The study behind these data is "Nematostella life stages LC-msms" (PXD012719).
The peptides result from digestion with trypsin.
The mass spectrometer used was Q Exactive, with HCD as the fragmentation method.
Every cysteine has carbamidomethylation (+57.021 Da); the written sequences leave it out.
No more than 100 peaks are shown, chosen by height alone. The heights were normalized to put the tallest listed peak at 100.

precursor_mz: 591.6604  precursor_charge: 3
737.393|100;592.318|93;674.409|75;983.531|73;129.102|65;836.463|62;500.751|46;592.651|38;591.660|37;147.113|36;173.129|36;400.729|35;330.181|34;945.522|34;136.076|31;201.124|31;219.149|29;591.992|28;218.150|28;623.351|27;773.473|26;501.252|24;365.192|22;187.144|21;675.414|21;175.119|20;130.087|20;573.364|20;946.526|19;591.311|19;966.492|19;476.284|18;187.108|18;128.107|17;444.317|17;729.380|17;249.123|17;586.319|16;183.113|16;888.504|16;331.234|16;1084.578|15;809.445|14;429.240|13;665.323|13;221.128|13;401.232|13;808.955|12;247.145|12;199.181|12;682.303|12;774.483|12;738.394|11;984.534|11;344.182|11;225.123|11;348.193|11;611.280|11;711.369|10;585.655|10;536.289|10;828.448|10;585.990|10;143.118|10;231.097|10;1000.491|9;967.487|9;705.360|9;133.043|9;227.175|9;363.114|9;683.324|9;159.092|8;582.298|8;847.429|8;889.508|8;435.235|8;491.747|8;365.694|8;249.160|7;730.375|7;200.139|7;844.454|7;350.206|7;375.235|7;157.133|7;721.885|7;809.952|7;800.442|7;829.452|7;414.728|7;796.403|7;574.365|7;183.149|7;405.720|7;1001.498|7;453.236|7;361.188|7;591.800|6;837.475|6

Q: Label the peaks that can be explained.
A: 129.102 is y1-18, 130.087 is y1-17, 147.113 is y1, 200.139 is y2-18, 201.124 is y2-17, 218.150 is y2, 225.123 is b2-18, 331.234 is y3, 344.182 is TEL internal, 365.192 is b6(2+), 365.694 is b6(2+) iso1, 405.720 is b7-18(2+), 414.728 is b7(2+), 444.317 is y4, 491.747 is b9-18(2+), 500.751 is b9(2+), 501.252 is b9(2+) iso1, 573.364 is y5, 574.365 is y5 iso1, 585.655 is precursor-18(3+), 585.990 is precursor-18(3+) iso1, 586.319 is precursor-18(3+) iso2, 591.660 is precursor(3+), 591.992 is precursor(3+) iso1, 665.323 is b12(2+), 674.409 is y6, 675.414 is y6 iso1, 711.369 is b6-18, 729.380 is b6, 773.473 is y7, 774.483 is y7 iso1, 828.448 is b7, 829.452 is b7 iso1, 888.504 is y8, 889.508 is y8 iso1, 945.522 is y9, 946.526 is y9 iso1, 1000.491 is b9, 1001.498 is b9 iso1

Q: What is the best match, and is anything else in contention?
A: (+42.01)-SLKKDDVGDVTELLAK [almost certain, 99%]
Likely co-fragmented peptide: VTFVNFTVTR/2 at m/z 592.33, with 175.119 is y1, 348.193 is b3, 375.235 is y3, 476.284 is y4, 623.351 is y5, 737.393 is y6, 836.463 is y7, 983.531 is y8, 1084.578 is y9